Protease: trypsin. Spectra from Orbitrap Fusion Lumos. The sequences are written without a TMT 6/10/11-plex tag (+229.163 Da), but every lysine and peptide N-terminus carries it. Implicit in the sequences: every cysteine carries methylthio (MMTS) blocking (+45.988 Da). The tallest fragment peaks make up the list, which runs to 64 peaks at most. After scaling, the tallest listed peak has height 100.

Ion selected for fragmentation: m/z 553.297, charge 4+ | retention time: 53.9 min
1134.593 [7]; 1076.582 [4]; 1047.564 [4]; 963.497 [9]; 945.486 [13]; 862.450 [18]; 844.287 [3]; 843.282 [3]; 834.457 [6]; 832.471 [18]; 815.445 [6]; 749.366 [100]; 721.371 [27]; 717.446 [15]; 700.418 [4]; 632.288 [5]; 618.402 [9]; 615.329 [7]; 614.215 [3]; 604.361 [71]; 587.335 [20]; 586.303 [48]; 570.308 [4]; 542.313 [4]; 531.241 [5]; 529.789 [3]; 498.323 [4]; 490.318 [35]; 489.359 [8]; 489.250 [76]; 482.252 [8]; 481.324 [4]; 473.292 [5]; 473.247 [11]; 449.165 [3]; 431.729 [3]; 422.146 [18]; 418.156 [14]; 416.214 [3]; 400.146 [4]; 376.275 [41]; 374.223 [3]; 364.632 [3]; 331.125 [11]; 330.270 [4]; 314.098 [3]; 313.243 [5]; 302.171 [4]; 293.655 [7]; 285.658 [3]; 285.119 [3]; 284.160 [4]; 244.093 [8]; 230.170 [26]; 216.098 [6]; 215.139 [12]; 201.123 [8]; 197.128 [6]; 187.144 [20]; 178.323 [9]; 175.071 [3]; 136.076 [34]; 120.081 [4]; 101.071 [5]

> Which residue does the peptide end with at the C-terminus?
K (lysine).

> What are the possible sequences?
  SGN[Deamidated]PYITLSSQDINNK [99%]

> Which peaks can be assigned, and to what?
y1 (376.28); y2 (490.32); y3 (604.36); y4 (717.45); y5 (832.47); y7 (1047.56); y8 (1134.59); b2 (374.22); b3 (489.25); b4 (586.30); b5 (749.37); b6 (862.45); b7 (963.50); b8 (1076.58); y2-17 (473.29); y3-17 (587.34); y4-17 (700.42); y5-17 (815.45); b7-18 (945.49); a5 (721.37); a6 (834.46); int. SS (175.07); int. IT-28 (187.14); int. IT-18 (197.13); int. LS (201.12); int. IT (215.14); int. SQ (216.10); int. QD (244.09); int. TLS-18 (284.16); int. TLS (302.17); int. SQD (331.13); int. LSSQ (416.21); int. SSQD (418.16); immonium Q (101.07); immonium Y (136.08); cleaved tag (230.17)